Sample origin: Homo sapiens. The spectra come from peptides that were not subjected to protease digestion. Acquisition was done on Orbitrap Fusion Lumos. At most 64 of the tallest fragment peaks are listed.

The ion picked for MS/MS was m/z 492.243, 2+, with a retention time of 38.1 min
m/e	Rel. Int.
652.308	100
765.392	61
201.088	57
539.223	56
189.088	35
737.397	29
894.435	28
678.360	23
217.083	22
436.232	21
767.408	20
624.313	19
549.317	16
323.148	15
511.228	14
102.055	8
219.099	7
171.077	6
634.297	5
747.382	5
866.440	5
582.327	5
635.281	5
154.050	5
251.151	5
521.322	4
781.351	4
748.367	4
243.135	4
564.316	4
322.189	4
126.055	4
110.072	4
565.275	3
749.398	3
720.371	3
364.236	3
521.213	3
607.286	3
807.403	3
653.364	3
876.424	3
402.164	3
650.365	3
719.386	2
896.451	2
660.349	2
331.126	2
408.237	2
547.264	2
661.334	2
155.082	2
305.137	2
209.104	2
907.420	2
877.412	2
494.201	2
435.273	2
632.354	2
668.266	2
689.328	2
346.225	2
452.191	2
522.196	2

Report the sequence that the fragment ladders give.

Precursor record: m/z 492.243 | charge 2+ | neutral mass 982.471 Da.

y series, read from the C-terminus, starting from water plus a proton (19.018):
y2 219.099: +200.081 = tentatively A + E, or C + P, order unknown
y? 582.327: +363.228 = a stretch of undetermined residues
y? 653.364: +71.037 = A
y? 767.408: +114.044 = N
y? 896.451: +129.043 = E
Mass difference, last y ion to MH+: 87.03 = S

The b series goes from the N-terminus, and its starting value is a proton (1.007):
b2 217.083: +216.076 = tentatively C + L/I, or D + T, or E + S, order unknown
b3 331.126: +114.043 = N
b4 402.164: +71.038 = A
b5 539.223: +137.059 = H
b6 652.308: +113.085 = L/I
b7 765.392: +113.084 = L/I
b8 894.435: +129.043 = E
The gap from the last b ion to the whole peptide (MH+, less water) is 71.03, which corresponds to A

Peptide matched to the spectrum: SENAHIIEA, computed mass 982.472 Da. Telling L from I takes more than these masses.

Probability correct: 99%
Assigned peaks:
219.099: y2
582.327: y5
653.364: y6
767.408: y7
896.451: y8
217.083: b2
331.126: b3
402.164: b4
539.223: b5
652.308: b6
765.392: b7
894.435: b8
201.088: y2-H2O
564.316: y5-H2O
749.398: y7-H2O
521.213: b5-H2O
522.196: b5-NH3
634.297: b6-H2O
635.281: b6-NH3
747.382: b7-H2O
748.367: b7-NH3
876.424: b8-H2O
877.412: b8-NH3
189.088: a2
511.228: a5
624.313: a6
737.397: a7
866.440: a8
209.104: int(AH)
243.135: int(IE)
251.151: int(HI)
322.189: int(AHI)
323.148: int(NAH)
364.236: int(HII)
435.273: int(AHII)
436.232: int(NAHI)
452.191: int(ENAH)
102.055: imm. E
110.072: imm. H